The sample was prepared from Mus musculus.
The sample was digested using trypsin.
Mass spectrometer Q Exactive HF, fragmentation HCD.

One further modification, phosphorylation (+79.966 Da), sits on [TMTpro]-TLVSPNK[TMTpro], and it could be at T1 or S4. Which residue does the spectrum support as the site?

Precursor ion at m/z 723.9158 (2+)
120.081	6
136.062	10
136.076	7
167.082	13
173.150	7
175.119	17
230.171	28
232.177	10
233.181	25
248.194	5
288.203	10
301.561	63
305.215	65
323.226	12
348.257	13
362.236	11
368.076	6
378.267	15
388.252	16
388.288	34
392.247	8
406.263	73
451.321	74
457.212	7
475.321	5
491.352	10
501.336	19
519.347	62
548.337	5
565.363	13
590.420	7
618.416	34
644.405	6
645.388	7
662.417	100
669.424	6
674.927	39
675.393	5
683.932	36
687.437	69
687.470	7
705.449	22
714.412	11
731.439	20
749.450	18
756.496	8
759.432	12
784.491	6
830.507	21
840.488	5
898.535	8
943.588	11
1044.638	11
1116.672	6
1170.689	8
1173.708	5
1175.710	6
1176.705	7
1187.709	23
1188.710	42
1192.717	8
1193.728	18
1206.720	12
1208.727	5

Judged by b1+ at 406.263, b2+ at 519.347 and b3+ at 618.416, the fit is to S4 and not to T1. The residue carrying it is S4: [TMTpro]-TLVS[Phospho]PNK[TMTpro].

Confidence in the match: confident, 99%
Labelled peaks: {"y1+": 451.321, "y2+": 565.363, "y3+": 662.417, "b1+": 406.263, "b2+": 519.347, "b3+": 618.416, "y2-NH3+": 548.337, "y3-H2O+": 644.405, "y3-NH3+": 645.388, "y4-H3PO4+": 731.439, "y5-H3PO4+": 830.507, "y6-H3PO4+": 943.588, "b2-H2O+": 501.336, "b4-H3PO4+": 687.437, "b5-H3PO4+": 784.491, "b6-H3PO4+": 898.535, "a1+": 378.267, "a2+": 491.352, "a3+": 590.420, "prec-H3PO4++": 674.927, "intact tag": 305.215}